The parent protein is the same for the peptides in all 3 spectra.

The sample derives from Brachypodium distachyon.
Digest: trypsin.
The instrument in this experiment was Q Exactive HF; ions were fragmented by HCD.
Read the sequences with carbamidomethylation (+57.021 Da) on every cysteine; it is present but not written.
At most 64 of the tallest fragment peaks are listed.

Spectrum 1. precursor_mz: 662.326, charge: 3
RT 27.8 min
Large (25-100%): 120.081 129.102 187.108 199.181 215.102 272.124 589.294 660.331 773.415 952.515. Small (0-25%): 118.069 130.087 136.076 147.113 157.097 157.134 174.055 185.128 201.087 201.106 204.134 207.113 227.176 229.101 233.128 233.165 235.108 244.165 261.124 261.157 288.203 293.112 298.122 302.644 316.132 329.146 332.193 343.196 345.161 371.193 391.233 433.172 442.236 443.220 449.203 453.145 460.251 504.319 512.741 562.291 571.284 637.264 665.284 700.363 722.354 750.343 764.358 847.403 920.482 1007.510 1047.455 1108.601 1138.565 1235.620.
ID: LLYECAPMSFIAEQAGGK
Reliability: very high, 99%
Identified fragments:
y1: 147.113
y2: 204.134
y3: 261.157
y4: 332.193
y5: 460.251
y6: 589.294
y7: 660.331
y8: 773.415
y9: 920.482
y10: 1007.510
y11: 1138.565
y12: 1235.620
b2: 227.176
b6: 750.343
b7: 847.403
y1-H2O: 129.102
y1-NH3: 130.087
y2-NH3: 187.108
y5-NH3: 443.220
y6-H2O: 571.284
b9-H2O: 1047.455
a2: 199.181
a6: 722.354
internal IA-CO: 157.134
internal IA: 185.128
internal AE: 201.087
internal PM-CO: 201.106
internal SF-CO: 207.113
internal PM: 229.101
internal SF: 235.108
internal YE: 293.112
internal PMS-H2O: 298.122
internal PMS: 316.132
internal AEQ: 329.146
internal YEC: 453.145
imm(F): 120.081
imm(Y): 136.076
Probable second peptide in the scan: DVGVNSFVLFPK, charge 2, m/z 661.36; its peaks: b2 215.102, y2 244.165, b3 272.124, b4 371.193, y3 391.233, y4 504.319

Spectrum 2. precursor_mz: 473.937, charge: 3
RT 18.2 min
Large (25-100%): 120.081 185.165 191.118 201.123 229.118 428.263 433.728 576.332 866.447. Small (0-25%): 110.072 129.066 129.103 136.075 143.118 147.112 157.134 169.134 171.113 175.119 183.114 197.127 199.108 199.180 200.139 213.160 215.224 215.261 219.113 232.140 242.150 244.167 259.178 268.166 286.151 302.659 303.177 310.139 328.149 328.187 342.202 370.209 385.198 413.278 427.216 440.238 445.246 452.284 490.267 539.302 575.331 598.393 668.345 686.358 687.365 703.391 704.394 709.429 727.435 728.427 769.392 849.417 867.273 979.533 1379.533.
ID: VLDIIPTEVHQR
Reliability: very high, 99%
Identified fragments:
y1: 175.119
y2: 303.177
y3: 440.238
y4: 539.302
y5: 668.345
y6: 769.392
y6(2+): 385.198
y7: 866.447
y7(2+): 433.728
y8: 979.533
y8(2+): 490.267
b2: 213.160
b3: 328.187
y2-NH3: 286.151
y7-NH3: 849.417
a2: 185.165
internal PT-CO: 171.113
internal PT: 199.108
internal LD-CO: 201.123
internal LD: 229.118
internal PTE-H2O: 310.139
internal PTE: 328.149
internal LDI: 342.202
internal PTEV: 427.216
imm(H): 110.072

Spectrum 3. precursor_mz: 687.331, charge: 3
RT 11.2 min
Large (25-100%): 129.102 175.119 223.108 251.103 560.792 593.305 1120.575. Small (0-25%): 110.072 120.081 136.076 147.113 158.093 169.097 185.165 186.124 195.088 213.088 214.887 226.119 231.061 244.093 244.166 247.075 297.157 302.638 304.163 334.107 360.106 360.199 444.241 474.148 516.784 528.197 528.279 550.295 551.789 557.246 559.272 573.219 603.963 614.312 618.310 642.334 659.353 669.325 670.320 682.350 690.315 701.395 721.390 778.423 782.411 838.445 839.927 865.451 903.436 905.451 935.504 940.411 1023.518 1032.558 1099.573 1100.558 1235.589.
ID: SYMDSLKDPGTSGKPYSAR
Reliability: very high, 99%
Identified fragments:
y1: 175.119
y5: 593.305
y5(2+): 297.157
y6: 721.390
y7: 778.423
y8: 865.451
y10: 1023.518
y11: 1120.575
y11(2+): 560.792
y12: 1235.589
y12(2+): 618.310
y13(2+): 682.350
y15(2+): 782.411
y16(2+): 839.927
y17(2+): 905.451
y17(3+): 603.963
b2: 251.103
b8: 940.411
y1-NH3: 158.093
y11-H2O(2+): 551.789
a2: 223.108
internal GK: 186.124
internal DP: 213.088
internal MD: 247.075
internal MDS: 334.107
internal PGTSGK: 528.279
imm(Y): 136.076

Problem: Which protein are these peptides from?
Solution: Fructose-1,6-bisphosphatase, chloroplastic (LOC100840857, A0A2K2DTT5).

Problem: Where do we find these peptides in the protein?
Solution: SYMDSLKDPGTSGKPYSAR (362-380), LLYECAPMSFIAEQAGGK (414-431), VLDIIPTEVHQR (439-450).

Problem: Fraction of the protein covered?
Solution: The protein has 469 residues and they cover 49 of them (10%).